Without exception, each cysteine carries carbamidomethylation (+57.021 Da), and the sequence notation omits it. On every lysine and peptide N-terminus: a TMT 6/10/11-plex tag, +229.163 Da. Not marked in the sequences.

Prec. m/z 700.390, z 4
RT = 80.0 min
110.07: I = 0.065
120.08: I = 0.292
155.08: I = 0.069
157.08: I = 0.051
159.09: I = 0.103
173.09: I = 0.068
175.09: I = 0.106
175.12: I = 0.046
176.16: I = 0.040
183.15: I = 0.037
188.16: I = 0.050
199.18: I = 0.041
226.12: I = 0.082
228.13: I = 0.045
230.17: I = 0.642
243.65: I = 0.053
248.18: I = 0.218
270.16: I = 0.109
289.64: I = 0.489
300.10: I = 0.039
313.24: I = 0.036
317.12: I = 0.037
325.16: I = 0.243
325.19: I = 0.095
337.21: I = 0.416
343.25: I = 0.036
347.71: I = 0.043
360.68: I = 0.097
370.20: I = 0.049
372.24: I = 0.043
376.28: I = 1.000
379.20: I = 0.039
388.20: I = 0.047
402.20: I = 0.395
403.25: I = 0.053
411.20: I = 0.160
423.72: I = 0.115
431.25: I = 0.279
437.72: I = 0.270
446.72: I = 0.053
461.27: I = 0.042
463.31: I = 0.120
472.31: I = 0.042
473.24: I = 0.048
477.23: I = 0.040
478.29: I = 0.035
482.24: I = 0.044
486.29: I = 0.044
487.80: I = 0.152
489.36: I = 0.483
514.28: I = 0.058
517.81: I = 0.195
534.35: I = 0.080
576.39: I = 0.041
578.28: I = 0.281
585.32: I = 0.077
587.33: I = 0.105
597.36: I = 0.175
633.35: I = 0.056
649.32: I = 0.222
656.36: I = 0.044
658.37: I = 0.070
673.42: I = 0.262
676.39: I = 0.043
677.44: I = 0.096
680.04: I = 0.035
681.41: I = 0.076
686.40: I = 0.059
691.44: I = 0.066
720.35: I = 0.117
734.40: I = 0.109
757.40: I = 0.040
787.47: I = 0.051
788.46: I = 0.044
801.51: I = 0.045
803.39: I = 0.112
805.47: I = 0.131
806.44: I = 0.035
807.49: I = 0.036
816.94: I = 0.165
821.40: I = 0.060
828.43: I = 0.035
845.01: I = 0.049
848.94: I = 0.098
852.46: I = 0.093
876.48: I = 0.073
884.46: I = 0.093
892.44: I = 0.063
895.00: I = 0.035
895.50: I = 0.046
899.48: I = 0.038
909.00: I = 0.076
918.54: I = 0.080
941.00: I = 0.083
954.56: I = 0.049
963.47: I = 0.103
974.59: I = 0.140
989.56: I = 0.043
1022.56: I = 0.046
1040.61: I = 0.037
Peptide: SNM(ox)AATAAFNKDALLNW(ox)LK
Reliability: fairly confident, 90%
Could also be: n/a
Chemical formula: C117[13C]12H207N28[15N]3O35S
Intensity explained: 45%
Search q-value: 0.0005
Precursor neutral mass: 2797.531 Da
Residues the ladder does not order: S1-N2, N10-D12
Fragment assignments:
| m/z | ion |
|---|---|
| 376.28 | y1 +K |
| 489.36 | y2 +L |
| 691.44 | y3 +W(ox) |
| 805.47 | y4 +N |
| 845.01 | y10++ |
| 431.25 | b2 +SN |
| 578.28 | b3 +M(ox) |
| 649.32 | b4 +A |
| 720.35 | b5 +A |
| 821.40 | b6 +T |
| 892.44 | b7 +A |
| 963.47 | b8 +A |
| 848.94 | b12++ |
| 884.46 | b13++ +A |
| 941.00 | b14++ +L |
| 673.42 | y3-H2O |
| 787.47 | y4-H2O |
| 788.46 | y4-NH3 |
| 514.28 | b3-CH4SO |
| 585.32 | b4-CH4SO |
| 656.36 | b5-CH4SO |
| 757.40 | b6-CH4SO |
| 803.39 | b6-H2O |
| 899.48 | b8-CH4SO |
| 587.33 | int NKD |
| 658.37 | int NKDA |
| 734.40 | int FNKD |
| 120.08 | Imm-F |
| 159.09 | Imm-W |
| 230.17 | tag ion |

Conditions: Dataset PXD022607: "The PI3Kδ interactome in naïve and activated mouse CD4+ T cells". Material from Mus musculus was analysed. Recorded for this sample: material: CD4+ T cell blasts; extract: streptavidin affinity purification; mixed: p110δ-AviTag vs control pull-down, unstimulated vs TCR-stimulated. Protease used: trypsin. MS/MS on Q Exactive Plus, fragmentation by HCD.